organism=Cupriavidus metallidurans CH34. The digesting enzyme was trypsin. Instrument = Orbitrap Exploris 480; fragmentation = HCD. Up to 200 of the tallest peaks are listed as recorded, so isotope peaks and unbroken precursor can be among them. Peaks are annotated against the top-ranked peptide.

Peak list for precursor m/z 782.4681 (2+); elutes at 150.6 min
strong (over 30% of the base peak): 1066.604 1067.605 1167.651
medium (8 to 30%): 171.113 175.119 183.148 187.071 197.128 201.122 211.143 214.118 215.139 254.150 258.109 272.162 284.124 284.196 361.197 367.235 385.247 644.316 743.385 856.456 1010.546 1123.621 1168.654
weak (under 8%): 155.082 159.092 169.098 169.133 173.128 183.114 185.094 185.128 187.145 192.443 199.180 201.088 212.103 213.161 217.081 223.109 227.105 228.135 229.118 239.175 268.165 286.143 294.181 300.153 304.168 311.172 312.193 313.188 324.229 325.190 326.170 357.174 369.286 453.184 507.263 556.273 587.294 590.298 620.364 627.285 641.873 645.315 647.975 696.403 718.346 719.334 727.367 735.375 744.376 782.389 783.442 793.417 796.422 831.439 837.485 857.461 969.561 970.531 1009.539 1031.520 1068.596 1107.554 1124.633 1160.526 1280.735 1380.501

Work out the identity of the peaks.
175.12 is y1 +R; 361.20 is y2 +W; 587.29 is y4 +PE; 644.32 is y5 +G; 743.39 is y6 +V; 856.46 is y7 +L; 969.56 is y8 +L; 1066.60 is y9 +P; 1167.65 is y10 +T; 1280.74 is y11 +I; 171.11 is b2 +LG; 284.20 is b3 +L; 627.29 is y5-NH3; 254.15 is internal-VGP; 284.12 is internal-GPE; 294.18 is internal-ITP-H2O; 312.19 is internal-ITP; 324.23 is internal-PLL; 367.24 is internal-LVGP; 385.25 is internal-GLIT; 159.09 is Imm-W; 645.32 is y5 M+1; 857.46 is y7 M+1; 1067.61 is y9 M+1; 1168.65 is y10 M+1

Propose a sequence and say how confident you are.
1. LGLITPLLVGPEWR 99%

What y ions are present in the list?
y1, y2, y4, y5, y6, y7, y8, y9, y10 and y11.

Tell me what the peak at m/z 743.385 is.
Ion: y6. m/z: 743.385. Corresponds to the last 6 residues (VGPEWR), charge 1+.

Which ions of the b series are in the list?
b2 and b3.

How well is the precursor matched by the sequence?
Theory gives m/z 782.4665; the error is then +2.0 ppm.